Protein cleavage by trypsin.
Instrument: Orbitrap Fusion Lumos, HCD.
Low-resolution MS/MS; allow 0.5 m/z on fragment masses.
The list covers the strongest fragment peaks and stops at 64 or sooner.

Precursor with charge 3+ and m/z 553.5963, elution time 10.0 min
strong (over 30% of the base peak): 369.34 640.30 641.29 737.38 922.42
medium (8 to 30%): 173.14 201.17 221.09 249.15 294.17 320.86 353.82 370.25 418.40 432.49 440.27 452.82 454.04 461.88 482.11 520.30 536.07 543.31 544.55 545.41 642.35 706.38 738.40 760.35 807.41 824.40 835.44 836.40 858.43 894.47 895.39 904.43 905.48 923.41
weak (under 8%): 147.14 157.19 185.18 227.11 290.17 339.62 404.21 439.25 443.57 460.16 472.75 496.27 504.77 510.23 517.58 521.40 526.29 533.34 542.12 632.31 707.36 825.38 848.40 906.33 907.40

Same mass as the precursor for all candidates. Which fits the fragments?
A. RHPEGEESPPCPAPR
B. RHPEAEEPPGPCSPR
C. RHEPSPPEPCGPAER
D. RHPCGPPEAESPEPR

A, which is RHPEGEESPPCPAPR. A count of matched b and y ions gives 19 for A, 4 for B, 8 for C and 5 for D.

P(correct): 0.99
Labelled peaks: y1-H2O+ = 157.19; b2+ = 294.17; y6++ = 320.86; b6++ = 353.82; y7++ = 369.34; b7++ = 418.40; y4+ = 440.27; b8-H2O++ = 452.82; b8++ = 461.88; b9++ = 510.23; b4+ = 520.30; y5-NH3+ = 526.29; y5+ = 543.31; y6+ = 640.30; y6+ 13C = 641.29; b6+ = 706.38; b6+ 13C = 707.36; y7+ = 737.38; y7+ 13C = 738.40; y8-NH3+ or a7+ = 807.41; y8+ = 824.40; y8+ 13C = 825.38; b7+ = 835.44; b7+ 13C = 836.40; b8-H2O+ = 904.43; b8+ = 922.42; b8+ 13C = 923.41